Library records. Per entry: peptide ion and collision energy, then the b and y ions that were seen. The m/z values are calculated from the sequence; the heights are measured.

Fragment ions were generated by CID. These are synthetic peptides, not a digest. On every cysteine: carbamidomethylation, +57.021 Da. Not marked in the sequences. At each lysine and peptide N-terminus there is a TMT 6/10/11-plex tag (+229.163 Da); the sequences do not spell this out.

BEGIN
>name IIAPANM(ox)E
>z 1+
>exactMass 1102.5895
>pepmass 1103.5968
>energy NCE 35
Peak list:
	343.2543;12% = b1
	409.1388;3% = y3
	456.3383;39% = b2
	527.3754;100% = b3
	577.2286;55% = y5
	624.4282;3% = b4
	648.2657;23% = y6
	695.4653;16% = b5
	761.3498;6% = y7
	809.5082;28% = b6
	956.5436;22% = b7
END

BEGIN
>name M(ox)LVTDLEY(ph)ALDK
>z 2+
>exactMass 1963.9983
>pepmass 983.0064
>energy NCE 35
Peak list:
	376.2757;100% = y1
	377.2056;25% = b1
	490.2897;19% = b2
	491.3027;18% = y2
	524.2517;13% = y6^2+
	580.7937;4% = y7^2+
	589.3581;26% = b3
	604.3867;16% = y3
	638.3072;6% = y8^2+
	675.4238;17% = y4
	688.8311;12% = y9^2+
	690.4058;12% = b4
	738.3652;10% = y10^2+
	805.4327;100% = b5
	918.5168;87% = b6
	1047.5593;30% = b7
	1160.5802;87% = y7
	1275.6071;25% = y8
	1290.5890;7% = b8
	1361.6261;8% = b9
	1376.6548;45% = y9
	1474.7102;11% = b10
	1475.7233;27% = y10
	1588.8073;19% = y11
	1589.7372;47% = b11
END

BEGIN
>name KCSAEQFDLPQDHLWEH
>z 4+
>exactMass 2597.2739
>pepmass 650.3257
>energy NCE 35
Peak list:
	453.2676;2% = b4^2+
	471.1987;2% = y3
	517.7889;4% = b5^2+
	522.2441;2% = y12^3+
	531.2436;7% = y8^2+
	581.8182;5% = b6^2+
	584.2827;2% = y4
	587.4281;26% = b1
	588.9374;26% = y14^3+
	655.3524;1% = b7^2+
	672.3401;6% = b13^3+
	710.0348;6% = b14^3+
	712.8658;100% = b8^2+
	721.3416;2% = y5
	769.4079;17% = b9^2+
	772.0612;5% = b15^3+
	815.0754;8% = b16^3+
	836.3686;2% = y6
	847.3839;1% = y13^2+
	881.9636;1% = b11^2+
	939.4771;4% = b12^2+
	1061.4799;4% = y8
END

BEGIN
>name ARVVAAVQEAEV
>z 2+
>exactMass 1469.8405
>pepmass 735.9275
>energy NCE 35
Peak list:
	399.2634;2% = b6^2+
	447.2086;1% = y4
	448.7976;5% = b7^2+
	457.3084;3% = b2
	512.8269;11% = b8^2+
	556.3768;1% = b3
	575.2672;2% = y5
	577.3481;62% = b9^2+
	585.8275;2% = y11^2+
	612.8668;69% = b10^2+
	655.4453;10% = b4
	674.3356;3% = y6
	677.3880;100% = b11^2+
	726.4824;20% = b5
	797.5195;7% = b6
	896.5879;15% = b7
	1024.6465;12% = b8
	1153.6891;6% = b9
	1224.7262;7% = b10
END

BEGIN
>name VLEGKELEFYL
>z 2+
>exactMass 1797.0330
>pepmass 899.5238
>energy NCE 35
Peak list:
	329.2386;7% = b1
	442.2336;6% = y3
	493.3260;4% = b5^2+
	557.8472;21% = b6^2+
	571.3653;14% = b3
	614.3448;22% = y8^2+
	628.3867;1% = b4
	678.9106;100% = b8^2+
	752.4448;67% = b9^2+
	833.9764;92% = b10^2+
	985.6447;2% = b5
	1114.6873;3% = b6
	1170.6608;2% = y7
	1227.6823;17% = y8
	1356.8138;9% = b8
	1469.8090;10% = y10
	1503.8823;1% = b9
END

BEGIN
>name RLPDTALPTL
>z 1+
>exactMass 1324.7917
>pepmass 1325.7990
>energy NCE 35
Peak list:
	386.2713;5% = b1
	499.3554;5% = b2
	596.4081;2% = b3
	711.4351;100% = b4
	812.4828;3% = b5
	827.4509;2% = y8
	883.5199;6% = b6
	940.5350;1% = y9
	996.6039;20% = b7
	1093.6567;2% = b8
	1194.7043;16% = b9
END

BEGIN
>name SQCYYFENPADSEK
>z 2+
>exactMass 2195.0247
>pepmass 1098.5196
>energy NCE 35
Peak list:
	317.2022;1% = b1
	376.2757;28% = y1
	445.2608;7% = b2
	505.3183;11% = y2
	592.3503;100% = y3
	605.2914;20% = b3
	707.3773;10% = y4
	714.8459;3% = y10^2+
	768.3548;25% = b4
	778.4144;6% = y5
	875.4672;68% = y6
	876.3928;35% = y12^2+
	931.4181;36% = b5
	940.4221;2% = y13^2+
	989.5101;48% = y7
	1078.4866;28% = b6
	1118.5527;12% = y8
	1207.5292;48% = b7
	1265.6211;28% = y9
	1321.5720;49% = b8
	1418.6249;2% = b9
	1428.6844;22% = y10
	1489.6620;6% = b10
	1591.7478;9% = y11
	1604.6888;69% = b11
	1691.7209;6% = b12
	1751.7784;3% = y12
	1820.7635;16% = b13
	1879.8370;1% = y13
END

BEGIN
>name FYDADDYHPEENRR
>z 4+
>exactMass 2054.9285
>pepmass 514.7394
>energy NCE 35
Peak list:
	175.1190;7% = y1
	223.1351;24% = y3^2+
	287.6564;8% = y4^2+
	313.1581;12% = y7^3+
	331.2201;1% = y2
	352.1777;2% = y5^2+
	367.5126;49% = y8^3+
	377.2386;9% = b1
	400.7041;100% = y6^2+
	405.8549;25% = y9^3+
	444.1972;20% = y10^3+
	445.2630;1% = y3
	467.8763;44% = y11^3+
	469.2336;39% = y7^2+
	506.2186;32% = y12^3+
	540.3019;14% = b2
	550.7653;41% = y8^2+
	574.3056;5% = y4
	608.2787;23% = y9^2+
	627.9462;26% = b13^3+
	628.7747;16% = b8^2+
	655.3289;48% = b3
	665.7922;56% = y10^2+
	677.3011;2% = b9^2+
	701.3107;16% = y11^2+
	726.3660;15% = b4
	741.8224;3% = b10^2+
	758.8242;3% = y12^2+
	800.4009;2% = y6
	806.3437;26% = b11^2+
	840.3558;2% = y13^2+
	841.3929;10% = b5
	956.4199;17% = b6
	1119.4833;6% = b7
END

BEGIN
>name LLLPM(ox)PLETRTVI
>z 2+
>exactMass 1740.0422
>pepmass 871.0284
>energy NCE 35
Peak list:
	343.2543;32% = b1
	456.3383;57% = b2
	488.3191;1% = y4
	569.4224;100% = b3
	586.8208;1% = y10^2+
	589.3668;40% = y5
	666.4752;3% = b4
	705.4230;7% = b10^2+
	718.4094;3% = y6
	755.9468;7% = b11^2+
	805.4811;15% = b12^2+
	813.5106;10% = b5
	831.4935;1% = y7
	928.5462;17% = y8
	1023.6474;3% = b7
	1075.5817;1% = y9
	1152.6899;17% = b8
	1172.6344;73% = y10
	1285.7184;15% = y11
	1398.8025;12% = y12
END